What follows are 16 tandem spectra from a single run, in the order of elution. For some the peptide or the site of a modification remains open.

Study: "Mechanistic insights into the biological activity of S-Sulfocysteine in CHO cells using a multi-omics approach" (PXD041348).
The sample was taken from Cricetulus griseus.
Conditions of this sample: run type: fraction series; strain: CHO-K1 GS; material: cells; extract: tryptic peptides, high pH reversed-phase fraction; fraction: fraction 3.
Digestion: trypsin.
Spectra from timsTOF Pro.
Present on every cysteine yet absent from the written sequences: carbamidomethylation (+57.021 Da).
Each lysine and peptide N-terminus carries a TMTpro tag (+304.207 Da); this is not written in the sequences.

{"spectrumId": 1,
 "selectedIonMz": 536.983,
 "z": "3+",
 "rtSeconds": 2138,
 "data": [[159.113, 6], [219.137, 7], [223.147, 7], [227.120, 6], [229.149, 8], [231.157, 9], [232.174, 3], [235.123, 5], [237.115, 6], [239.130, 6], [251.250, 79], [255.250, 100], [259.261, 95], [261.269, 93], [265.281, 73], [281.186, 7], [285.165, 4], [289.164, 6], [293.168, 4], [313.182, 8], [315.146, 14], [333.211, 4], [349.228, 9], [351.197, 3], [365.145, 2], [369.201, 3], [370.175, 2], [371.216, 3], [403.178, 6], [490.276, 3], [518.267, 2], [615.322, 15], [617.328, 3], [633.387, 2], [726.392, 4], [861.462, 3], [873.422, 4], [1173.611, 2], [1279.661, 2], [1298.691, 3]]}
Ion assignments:
y7 615.322
y6 518.267
Best hit: KGAEPSGGAAR, 0.60

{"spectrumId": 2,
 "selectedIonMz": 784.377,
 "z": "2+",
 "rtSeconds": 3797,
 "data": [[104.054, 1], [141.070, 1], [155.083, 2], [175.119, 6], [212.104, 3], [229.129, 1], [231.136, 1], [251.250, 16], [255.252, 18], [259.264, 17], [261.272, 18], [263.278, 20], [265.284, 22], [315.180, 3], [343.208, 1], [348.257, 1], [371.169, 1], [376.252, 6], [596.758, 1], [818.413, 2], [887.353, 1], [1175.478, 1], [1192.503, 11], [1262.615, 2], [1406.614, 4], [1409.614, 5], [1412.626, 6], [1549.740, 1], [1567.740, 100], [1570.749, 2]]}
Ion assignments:
parent 1567.740
y11 1192.503
b1 376.252
y1 175.119
b6 818.413
a1 348.257
y11++ 596.758
immonium M 104.054
y11-NH3 1175.478
Best hit: APGGACMQNAMR, 0.90
Matched intensity: 47%
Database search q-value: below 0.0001

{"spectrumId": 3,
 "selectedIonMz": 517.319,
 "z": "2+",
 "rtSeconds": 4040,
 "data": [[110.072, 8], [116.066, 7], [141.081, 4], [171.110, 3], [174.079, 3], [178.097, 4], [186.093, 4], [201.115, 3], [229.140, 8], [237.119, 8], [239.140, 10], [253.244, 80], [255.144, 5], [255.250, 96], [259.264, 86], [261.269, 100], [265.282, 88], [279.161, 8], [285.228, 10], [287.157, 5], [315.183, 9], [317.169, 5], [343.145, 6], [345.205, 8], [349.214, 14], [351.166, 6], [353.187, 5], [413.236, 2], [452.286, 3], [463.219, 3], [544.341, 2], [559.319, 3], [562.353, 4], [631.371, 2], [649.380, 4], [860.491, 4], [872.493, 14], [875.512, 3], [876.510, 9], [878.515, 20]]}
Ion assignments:
y2-NH3 255.144
b4 649.380
b3 562.353
y5 559.319
b4-H2O 631.371
b3-H2O 544.341
Best hit: GISSLPR, 0.90
Matched intensity: 3%
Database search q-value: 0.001

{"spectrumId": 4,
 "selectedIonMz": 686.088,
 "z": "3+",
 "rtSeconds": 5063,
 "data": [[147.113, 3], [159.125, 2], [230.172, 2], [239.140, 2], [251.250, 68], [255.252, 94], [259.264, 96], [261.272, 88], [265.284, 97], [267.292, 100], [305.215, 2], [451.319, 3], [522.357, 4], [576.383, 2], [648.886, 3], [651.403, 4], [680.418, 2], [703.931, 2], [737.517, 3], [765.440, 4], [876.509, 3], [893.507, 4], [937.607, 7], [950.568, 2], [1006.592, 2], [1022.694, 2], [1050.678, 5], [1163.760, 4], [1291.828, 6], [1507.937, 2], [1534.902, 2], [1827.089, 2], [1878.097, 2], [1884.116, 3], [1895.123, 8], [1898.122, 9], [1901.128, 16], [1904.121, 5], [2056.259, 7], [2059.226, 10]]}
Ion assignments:
b3 937.607
parent 2056.259
b6 1291.828
b4 1050.678
y4 765.440
y2 522.357
y3 651.403
y5 893.507
b5 1163.760
y1 451.319
b1 737.517
y6 1006.592
b8 1534.902
whole tag 305.215
parent-NH3+++ 680.418
Best hit: KAELLQNEAK, 0.90
Matched intensity: 9%
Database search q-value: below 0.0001

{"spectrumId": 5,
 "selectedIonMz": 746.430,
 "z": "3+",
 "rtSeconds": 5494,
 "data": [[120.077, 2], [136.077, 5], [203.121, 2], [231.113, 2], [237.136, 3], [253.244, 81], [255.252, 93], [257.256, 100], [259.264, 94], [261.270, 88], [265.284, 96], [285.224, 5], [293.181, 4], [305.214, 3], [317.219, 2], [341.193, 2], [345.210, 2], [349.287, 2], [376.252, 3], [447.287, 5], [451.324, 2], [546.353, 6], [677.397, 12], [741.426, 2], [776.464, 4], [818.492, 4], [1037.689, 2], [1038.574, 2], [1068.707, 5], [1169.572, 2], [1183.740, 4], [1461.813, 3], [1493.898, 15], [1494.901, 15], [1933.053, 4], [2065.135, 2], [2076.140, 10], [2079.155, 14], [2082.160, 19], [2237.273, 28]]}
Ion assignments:
parent 2237.273
b4 677.397
b3 546.353
y4 1068.707
immonium Y 136.077
b2 447.287
y5 1183.740
b5 776.464
y7 1461.813
whole tag 305.214
b1 376.252
y1 451.324
b8 1169.572
Best hit: AAVMVYDDANKK, 0.90
Matched intensity: 11%
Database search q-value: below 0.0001

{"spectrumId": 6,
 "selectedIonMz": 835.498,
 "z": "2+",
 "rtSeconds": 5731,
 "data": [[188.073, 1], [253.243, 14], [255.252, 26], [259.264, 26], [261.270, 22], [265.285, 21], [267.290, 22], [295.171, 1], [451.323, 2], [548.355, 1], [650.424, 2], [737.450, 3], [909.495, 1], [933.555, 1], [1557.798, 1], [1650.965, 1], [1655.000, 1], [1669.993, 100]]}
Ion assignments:
parent 1669.993
y4 737.450
y1 451.323
y3 650.424
b6 933.555
Best hit: LETLTASQAK, 0.90
Matched intensity: 43%
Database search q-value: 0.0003
Protein match: Acyl-CoA-binding domain-containing protein 5 (Acbd5, A0A9J7GUK2)
Residues: 446-455
Species: Cricetulus griseus

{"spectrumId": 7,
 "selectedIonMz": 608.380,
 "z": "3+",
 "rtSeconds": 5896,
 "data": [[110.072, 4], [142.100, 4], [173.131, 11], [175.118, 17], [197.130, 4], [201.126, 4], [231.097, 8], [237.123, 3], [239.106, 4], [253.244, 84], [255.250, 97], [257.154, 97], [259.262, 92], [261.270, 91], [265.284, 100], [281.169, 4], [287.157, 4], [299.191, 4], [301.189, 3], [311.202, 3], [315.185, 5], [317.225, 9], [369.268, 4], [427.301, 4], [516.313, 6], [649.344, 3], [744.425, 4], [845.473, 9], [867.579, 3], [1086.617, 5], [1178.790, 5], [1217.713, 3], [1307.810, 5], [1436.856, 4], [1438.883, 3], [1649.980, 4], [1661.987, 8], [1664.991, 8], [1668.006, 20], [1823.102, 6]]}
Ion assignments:
y1 175.118
y7 845.473
y4 516.313
y9 1086.617
b6 1307.810
b5 1178.790
b7 1436.856
b1++ 369.268
y6 744.425
Best hit: KQITVEELVR, 0.90
Matched intensity: 8%
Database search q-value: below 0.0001

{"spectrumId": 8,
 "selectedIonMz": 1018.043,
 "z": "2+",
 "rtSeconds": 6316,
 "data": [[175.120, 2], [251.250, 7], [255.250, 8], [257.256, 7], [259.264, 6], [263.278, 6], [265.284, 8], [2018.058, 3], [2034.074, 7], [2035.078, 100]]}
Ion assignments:
parent 2035.078
y1 175.120
Best hit: INPDGSQSVVEVPYAR, 0.60

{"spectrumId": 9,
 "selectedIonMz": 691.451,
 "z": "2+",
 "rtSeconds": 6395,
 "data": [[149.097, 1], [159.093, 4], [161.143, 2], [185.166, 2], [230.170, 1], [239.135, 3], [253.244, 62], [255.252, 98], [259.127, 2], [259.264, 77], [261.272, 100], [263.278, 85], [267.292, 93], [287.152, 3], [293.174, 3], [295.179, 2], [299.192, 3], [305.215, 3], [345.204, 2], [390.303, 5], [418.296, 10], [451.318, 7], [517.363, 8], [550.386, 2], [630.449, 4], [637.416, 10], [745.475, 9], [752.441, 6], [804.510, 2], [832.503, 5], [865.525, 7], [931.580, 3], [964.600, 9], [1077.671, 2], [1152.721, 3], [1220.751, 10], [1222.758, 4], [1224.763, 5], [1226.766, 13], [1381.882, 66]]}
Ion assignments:
parent 1381.882
b1 418.296
y3 637.416
b4 745.475
y6 964.600
b2 517.363
y5 865.525
y1 451.318
y4 752.441
a1 390.303
b5 832.503
b3 630.449
b6 931.580
whole tag 305.215
y2 550.386
a5 804.510
Best hit: IVLDSVK, 0.90
Matched intensity: 21%
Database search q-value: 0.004

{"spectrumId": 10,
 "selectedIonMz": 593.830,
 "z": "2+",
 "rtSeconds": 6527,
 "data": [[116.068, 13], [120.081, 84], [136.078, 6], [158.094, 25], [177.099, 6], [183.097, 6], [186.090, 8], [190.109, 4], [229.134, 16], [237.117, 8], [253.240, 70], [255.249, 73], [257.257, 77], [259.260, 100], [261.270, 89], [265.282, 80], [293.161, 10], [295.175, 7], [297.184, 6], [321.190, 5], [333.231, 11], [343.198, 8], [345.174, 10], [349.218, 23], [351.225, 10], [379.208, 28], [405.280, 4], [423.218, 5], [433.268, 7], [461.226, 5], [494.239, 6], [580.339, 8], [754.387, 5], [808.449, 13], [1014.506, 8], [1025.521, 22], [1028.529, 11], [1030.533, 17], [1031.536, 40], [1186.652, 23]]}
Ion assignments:
immonium F 120.081
y3 379.208
y1-NH3 158.094
parent 1186.652
b4 808.449
b2 580.339
b1 433.268
y4 494.239
y6 754.387
a1 405.280
Best hit: QFLDFGR, 0.95
Matched intensity: 21%
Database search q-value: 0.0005

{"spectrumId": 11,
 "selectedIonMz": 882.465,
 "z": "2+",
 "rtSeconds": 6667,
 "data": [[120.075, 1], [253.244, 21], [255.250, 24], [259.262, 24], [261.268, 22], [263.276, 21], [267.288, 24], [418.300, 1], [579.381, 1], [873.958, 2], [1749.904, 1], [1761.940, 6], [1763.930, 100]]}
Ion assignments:
parent 1763.930
parent-NH3++ 873.958
y2 579.381
b1 418.300
Best hit: LACMEEFQK, 0.90
Matched intensity: 42%
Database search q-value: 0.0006
Protein match: Cytoskeleton-associated protein 5 (Ckap5, A0A8C2M2M6)
Residues: 617-625
Species: Cricetulus griseus

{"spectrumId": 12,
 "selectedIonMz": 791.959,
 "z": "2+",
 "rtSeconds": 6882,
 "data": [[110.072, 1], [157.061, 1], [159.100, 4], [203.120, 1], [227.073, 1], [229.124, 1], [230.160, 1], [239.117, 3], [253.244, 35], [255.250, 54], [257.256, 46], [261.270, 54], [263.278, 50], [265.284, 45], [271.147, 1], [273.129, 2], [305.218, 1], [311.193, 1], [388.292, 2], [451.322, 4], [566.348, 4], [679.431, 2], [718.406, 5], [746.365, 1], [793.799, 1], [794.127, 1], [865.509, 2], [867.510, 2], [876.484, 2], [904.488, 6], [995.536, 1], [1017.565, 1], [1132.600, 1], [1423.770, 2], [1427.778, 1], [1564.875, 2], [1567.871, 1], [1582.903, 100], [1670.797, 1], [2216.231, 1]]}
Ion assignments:
parent 1582.903
b5 904.488
b4 718.406
y1 451.322
y2 566.348
y3 679.431
y4 865.509
b7 1132.600
b6 1017.565
Best hit: GNLEWLDK, 0.90
Matched intensity: 28%
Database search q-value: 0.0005

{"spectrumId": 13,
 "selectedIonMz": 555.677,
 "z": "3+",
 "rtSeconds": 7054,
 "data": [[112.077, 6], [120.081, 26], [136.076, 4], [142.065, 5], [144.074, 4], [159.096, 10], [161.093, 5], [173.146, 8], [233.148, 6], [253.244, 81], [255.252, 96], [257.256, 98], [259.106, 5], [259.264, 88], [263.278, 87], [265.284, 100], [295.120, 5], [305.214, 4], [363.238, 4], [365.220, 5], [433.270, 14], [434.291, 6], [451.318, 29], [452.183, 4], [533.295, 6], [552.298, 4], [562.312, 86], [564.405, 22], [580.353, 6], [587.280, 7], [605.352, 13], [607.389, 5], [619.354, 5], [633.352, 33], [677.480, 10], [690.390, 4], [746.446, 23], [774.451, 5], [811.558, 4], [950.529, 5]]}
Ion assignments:
b2 562.312
b3 633.352
y1 451.318
b4 746.446
y2 564.405
b1 433.270
a3 605.352
y3 677.480
y1-NH3 434.291
whole tag 305.214
Best hit: QEALQNLLK, 0.99
Matched intensity: 26%
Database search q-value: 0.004

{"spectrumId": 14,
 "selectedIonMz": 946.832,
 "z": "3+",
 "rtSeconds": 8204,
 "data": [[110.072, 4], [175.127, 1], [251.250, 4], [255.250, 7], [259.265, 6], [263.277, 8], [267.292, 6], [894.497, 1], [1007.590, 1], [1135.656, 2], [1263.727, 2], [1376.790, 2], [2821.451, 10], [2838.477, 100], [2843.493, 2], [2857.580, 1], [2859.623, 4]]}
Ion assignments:
parent 2838.477
immonium H 110.072
b9 1376.790
b8 1263.727
b7 1135.656
b6 1007.590
b5 894.497
Best hit: IPQNHIQQICESILNSGENLAR, 0.60

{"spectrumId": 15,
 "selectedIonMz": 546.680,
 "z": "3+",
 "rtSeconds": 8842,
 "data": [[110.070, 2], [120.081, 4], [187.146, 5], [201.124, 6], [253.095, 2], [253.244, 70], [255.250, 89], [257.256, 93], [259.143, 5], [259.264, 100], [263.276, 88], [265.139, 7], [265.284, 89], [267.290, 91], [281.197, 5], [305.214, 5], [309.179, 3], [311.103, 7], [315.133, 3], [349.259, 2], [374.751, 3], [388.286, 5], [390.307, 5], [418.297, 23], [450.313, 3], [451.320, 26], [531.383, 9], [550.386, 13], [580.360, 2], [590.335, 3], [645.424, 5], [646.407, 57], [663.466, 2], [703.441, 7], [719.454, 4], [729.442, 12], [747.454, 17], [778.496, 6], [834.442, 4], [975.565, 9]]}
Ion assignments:
b3 646.407
y1 451.320
b1 418.297
b4 747.454
y2 550.386
b4-H2O 729.442
b2 531.383
b6 975.565
y4 778.496
whole tag 305.214
y3 663.466
Best hit: ILDTIDIVK, 0.99
Matched intensity: 20%
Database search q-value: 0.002
Protein match: Membrane-associated phosphatidylinositol transfer protein 1 (Pitpnm1, G3I3Z0)
Residues: 137-145
Species: Cricetulus griseus

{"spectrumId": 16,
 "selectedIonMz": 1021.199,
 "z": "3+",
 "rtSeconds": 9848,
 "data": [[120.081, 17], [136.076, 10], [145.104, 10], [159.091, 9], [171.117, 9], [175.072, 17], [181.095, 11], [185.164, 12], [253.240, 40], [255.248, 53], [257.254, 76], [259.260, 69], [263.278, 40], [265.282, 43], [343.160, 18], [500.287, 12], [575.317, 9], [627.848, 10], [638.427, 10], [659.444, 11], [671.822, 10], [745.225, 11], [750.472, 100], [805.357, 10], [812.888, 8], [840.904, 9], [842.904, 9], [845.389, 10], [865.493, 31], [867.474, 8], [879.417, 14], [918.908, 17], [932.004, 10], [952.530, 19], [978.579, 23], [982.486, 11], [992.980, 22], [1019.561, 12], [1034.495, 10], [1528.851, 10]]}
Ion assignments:
y4 750.472
y5 865.493
y6 978.579
b6 952.530
immonium F 120.081
y15++ 932.004
Best hit: ALFCGVSCALDSDGNLVLDPTTK, 0.60